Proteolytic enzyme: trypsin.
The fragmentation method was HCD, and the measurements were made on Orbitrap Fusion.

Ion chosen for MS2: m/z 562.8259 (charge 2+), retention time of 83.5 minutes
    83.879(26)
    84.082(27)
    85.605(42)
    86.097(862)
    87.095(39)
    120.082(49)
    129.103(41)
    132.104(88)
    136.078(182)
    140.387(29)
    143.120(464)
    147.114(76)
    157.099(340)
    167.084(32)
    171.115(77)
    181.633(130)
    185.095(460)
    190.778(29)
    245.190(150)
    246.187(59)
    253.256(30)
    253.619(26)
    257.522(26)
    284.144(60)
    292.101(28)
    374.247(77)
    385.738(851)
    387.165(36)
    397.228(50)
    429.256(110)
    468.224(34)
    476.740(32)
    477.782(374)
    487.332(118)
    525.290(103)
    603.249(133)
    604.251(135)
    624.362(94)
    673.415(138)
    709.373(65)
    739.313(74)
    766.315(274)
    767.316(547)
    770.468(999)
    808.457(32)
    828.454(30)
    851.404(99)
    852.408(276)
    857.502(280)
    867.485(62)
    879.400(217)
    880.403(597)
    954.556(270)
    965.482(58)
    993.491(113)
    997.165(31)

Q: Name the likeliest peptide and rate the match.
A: GIPSPWLQVK (prob. 99%)

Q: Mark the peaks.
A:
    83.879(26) none
    84.082(27) immonium K-NH3
    85.605(42) none
    86.097(862) immonium L/I
    87.095(39) none
    120.082(49) none
    129.103(41) y1-H2O
    132.104(88) none
    136.078(182) none
    140.387(29) none
    143.120(464) a2
    147.114(76) y1
    157.099(340) int. PS-CO
    167.084(32) int. PS-H2O
    171.115(77) b2
    181.633(130) none
    185.095(460) int. PS
    190.778(29) none
    245.190(150) none
    246.187(59) y2
    253.256(30) none
    253.619(26) none
    257.522(26) none
    284.144(60) int. PW
    292.101(28) none
    374.247(77) y3
    385.738(851) y6(2+)
    387.165(36) none
    397.228(50) int. PWL
    429.256(110) y7(2+)
    468.224(34) none
    476.740(32) none
    477.782(374) y8(2+)
    487.332(118) y4
    525.290(103) int. PWLQ
    603.249(133) none
    604.251(135) none
    624.362(94) int. PWLQV
    673.415(138) y5
    709.373(65) int. PSPWLQ
    739.313(74) none
    766.315(274) none
    767.316(547) none
    770.468(999) y6
    808.457(32) none
    828.454(30) none
    851.404(99) none
    852.408(276) none
    857.502(280) y7
    867.485(62) none
    879.400(217) none
    880.403(597) none
    954.556(270) y8
    965.482(58) none
    993.491(113) none
    997.165(31) none

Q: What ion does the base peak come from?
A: At m/z 770.468: y6, corresponding to the last 6 residues (PWLQVK), charge 1+.

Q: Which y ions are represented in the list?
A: y1, y2, y3, y4, y5, y6, y7 and y8.

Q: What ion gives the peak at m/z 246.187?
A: The peak at m/z 246.187 is the ion y2, which here means the last 2 residues (VK), charge 1+.